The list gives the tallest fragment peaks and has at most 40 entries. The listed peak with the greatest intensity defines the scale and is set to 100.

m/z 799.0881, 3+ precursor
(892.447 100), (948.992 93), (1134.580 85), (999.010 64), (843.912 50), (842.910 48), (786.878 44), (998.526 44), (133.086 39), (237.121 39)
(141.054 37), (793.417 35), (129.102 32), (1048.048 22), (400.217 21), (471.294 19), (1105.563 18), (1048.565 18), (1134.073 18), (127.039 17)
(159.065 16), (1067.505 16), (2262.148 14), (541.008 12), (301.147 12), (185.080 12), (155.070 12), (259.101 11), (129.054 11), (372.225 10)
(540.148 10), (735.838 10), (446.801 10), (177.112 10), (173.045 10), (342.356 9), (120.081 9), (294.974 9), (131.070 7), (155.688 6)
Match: KGDVVIVLTGW[+3.9949]RPGSGFTNTMR
Reliability: very low, 35%
Precursor neutral mass: 2394.242 Da
Fragment assignments: y10 1067.51, y13 2+ 735.84, y15 2+ 842.91, y16 2+ 892.45, y17 2+ 948.99, y18 2+ 998.53, y19 2+ 1048.05, y20 2+ 1105.56, y21 2+ 1134.07, b3 301.15, b4 400.22, a4 372.23, precursor-NH3 3+ 793.42, immonium F 120.08

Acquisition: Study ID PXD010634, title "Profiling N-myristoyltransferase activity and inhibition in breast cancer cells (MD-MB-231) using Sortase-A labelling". Origin (species): Homo sapiens. Experimental condition: strain: MDA-MB-231; material: cell lysate; treatment: IMP-1088 (NMT inhibitor); dose: 100 nM; time: 24 h; medium: low-glucose DMEM with 10% FBS; extract: no SrtA control, biotin peptide enrichment. Peptides were produced with trypsin as the protease. Fragmentation by HCD; spectra measured on Q Exactive.